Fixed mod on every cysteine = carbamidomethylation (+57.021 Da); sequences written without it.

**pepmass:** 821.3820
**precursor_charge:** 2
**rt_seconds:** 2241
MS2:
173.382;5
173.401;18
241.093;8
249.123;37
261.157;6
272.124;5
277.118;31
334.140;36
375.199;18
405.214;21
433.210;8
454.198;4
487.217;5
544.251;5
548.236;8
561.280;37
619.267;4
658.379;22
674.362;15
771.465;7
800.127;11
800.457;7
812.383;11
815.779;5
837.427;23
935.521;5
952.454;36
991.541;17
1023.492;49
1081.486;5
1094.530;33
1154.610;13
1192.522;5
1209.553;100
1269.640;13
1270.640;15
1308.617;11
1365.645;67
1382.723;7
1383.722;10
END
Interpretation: FEGVDAADYLWNNK
Probability: 99%
Elemental formula: C75H104N18O24 | Calculated mass: 1640.7471 Da | Bond coverage: 11 of 13 | Protein match: fructose-bisphosphate aldolase (fda1, A0A0D8FXD3) | Stretches of unproven order: F1-E2, N13-K14
Peak assignments:
mz,ion
261.157,y2
375.199,y3
561.280,y4
674.362,y5
837.427,y6
952.454,y7
1023.492,y8
1094.530,y9
1209.553,y10
1308.617,y11
1365.645,y12
277.118,b2
334.140,b3
433.210,b4
548.236,b5
619.267,b6
1081.486,b10
544.251,y4-17
1192.522,y10-17
249.123,a2
405.214,a4
812.383,parent-18(2+)
272.124,int. GVD

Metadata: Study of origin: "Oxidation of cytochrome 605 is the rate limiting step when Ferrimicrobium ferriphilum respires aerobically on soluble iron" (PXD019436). The origin of the sample is Ferrimicrobium acidiphilum DSM 19497. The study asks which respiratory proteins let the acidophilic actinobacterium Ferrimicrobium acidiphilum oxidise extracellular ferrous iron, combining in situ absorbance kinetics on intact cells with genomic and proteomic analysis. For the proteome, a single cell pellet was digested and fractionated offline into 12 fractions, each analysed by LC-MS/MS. Sample conditions: run type: fraction series; strain: DSM 19497; material: cells; fraction: basic reverse phase fraction 10. The protein sample was treated with trypsin for digestion. The spectra come from Orbitrap Fusion, and fragmentation was by HCD.